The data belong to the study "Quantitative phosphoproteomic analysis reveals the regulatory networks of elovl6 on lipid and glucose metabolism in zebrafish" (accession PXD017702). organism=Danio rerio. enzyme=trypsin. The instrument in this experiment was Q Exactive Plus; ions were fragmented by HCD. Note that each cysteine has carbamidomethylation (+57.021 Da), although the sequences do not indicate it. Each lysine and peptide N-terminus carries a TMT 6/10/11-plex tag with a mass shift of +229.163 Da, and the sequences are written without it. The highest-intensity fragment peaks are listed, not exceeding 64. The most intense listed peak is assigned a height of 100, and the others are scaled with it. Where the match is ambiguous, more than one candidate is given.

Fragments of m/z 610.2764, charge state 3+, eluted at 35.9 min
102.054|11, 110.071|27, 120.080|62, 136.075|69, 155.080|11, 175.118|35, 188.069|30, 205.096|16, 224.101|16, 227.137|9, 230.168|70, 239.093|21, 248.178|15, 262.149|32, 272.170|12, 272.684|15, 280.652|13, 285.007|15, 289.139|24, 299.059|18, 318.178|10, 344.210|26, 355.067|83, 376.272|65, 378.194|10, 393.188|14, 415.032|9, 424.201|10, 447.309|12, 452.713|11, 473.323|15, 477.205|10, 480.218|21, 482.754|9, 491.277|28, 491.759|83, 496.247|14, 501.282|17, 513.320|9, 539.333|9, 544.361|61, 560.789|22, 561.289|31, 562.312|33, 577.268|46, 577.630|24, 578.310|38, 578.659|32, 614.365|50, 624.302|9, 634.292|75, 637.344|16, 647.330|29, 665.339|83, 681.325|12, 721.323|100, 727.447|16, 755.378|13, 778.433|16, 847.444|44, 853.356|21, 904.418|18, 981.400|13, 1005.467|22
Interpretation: NFSSLS[+79.9663]YSGPSMSR, 95%
Modifications: phosphorylation on S6; Formula: C72[13C]4H119N19[15N]O28PS; Mass error: +0.4 ppm; Share of listed intensity explained: 46%; Protein's organism: Danio rerio; Neutral mass: 1827.807 Da; Order not fixed by the main ion series: L5-Y7
Marked peaks:
m/z 120.080: F immonium
m/z 136.075: Y immonium
m/z 155.080: int(GP)
m/z 175.118: y1
m/z 230.168: tag ion
m/z 262.149: y2
m/z 289.139: y5^2
m/z 344.210: b1
m/z 393.188: y3
m/z 477.205: y9-H3PO4^2
m/z 480.218: y4
m/z 491.277: b2
m/z 577.268: y5
m/z 578.310: b3
m/z 634.292: y6
m/z 637.344: a4
m/z 647.330: b4-H2O
m/z 665.339: b4
m/z 721.323: y7
m/z 847.444: b6-H3PO4